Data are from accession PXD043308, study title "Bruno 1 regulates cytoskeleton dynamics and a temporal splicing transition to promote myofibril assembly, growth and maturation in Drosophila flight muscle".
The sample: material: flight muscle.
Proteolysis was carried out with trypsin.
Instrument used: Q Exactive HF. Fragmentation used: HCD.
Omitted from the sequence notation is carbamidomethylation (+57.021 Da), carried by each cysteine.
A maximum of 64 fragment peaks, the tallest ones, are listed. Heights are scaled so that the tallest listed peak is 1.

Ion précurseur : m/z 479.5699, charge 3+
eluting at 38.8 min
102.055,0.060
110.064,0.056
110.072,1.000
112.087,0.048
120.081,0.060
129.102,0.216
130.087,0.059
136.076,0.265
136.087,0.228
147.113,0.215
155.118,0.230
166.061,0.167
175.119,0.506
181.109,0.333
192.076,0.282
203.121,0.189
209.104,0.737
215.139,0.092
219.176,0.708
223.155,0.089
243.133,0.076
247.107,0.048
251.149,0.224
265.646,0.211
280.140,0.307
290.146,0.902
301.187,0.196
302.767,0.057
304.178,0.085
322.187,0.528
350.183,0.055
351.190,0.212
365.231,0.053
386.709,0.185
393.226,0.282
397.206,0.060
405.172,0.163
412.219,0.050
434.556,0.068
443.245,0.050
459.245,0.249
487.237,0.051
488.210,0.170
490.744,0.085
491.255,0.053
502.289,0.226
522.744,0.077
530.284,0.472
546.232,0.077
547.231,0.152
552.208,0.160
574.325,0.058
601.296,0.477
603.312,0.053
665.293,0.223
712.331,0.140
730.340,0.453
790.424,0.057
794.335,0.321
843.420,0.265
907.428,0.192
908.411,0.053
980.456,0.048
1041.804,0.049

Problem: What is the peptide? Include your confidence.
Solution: AHALHIELM[Oxidation]DDR
Certainty: confident
Alternatives: none close

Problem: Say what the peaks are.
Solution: 175.12 -> y1; 290.15 -> y2; 405.17 -> y3; 552.21 -> y4; 665.29 -> y5; 794.34 -> y6; 907.43 -> y7; 522.74 -> y8^2; 209.10 -> b2; 280.14 -> b3; 393.23 -> b4; 530.28 -> b5; 265.65 -> b5^2; 322.19 -> b6^2; 386.71 -> b7^2; 488.21 -> y4-CH4SO; 601.30 -> y5-CH4SO; 730.34 -> y6-CH4SO; 843.42 -> y7-CH4SO; 490.74 -> y8-CH4SO^2; 181.11 -> a2; 365.23 -> a4; 502.29 -> a5; 215.14 -> internal IE-CO; 223.16 -> internal LH-CO; 243.13 -> internal IE; 251.15 -> internal LH; 459.25 -> internal HALH; 102.06 -> immonium E; 110.07 -> immonium H; 112.09 -> immonium R-NH3

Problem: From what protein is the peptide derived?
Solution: Paramyosin, short form (Prm, P35416), residues 231 to 242.

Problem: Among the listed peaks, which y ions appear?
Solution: y1, y2, y3, y4, y5, y6, y7 and y8.

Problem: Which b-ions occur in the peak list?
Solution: b2, b3, b4, b5, b6 and b7.

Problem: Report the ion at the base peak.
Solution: The peak at m/z 110.072 is assigned to immonium H, which represents the immonium ion of histidine.